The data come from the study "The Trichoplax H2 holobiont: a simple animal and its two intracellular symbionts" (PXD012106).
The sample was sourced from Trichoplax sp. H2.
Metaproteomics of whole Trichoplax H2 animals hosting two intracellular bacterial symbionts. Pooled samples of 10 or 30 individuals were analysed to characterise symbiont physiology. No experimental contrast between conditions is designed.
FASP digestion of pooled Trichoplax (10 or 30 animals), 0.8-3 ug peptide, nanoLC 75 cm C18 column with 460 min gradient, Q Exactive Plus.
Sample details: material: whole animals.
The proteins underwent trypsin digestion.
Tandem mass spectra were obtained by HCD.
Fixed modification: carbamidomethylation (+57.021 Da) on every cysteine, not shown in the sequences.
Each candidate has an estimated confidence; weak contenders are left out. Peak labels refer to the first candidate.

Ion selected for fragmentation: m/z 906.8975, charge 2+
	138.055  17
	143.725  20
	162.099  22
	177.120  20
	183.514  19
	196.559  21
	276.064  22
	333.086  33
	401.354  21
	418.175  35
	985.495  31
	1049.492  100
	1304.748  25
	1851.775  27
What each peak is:
1049.49  y9
985.50  y9-CH4SO
ID: GFMGNEQPSQDQTM[Oxidation]VK
Estimated confidence: 60%
Lower-ranked matches: -
Neutral mass: 1811.780 Da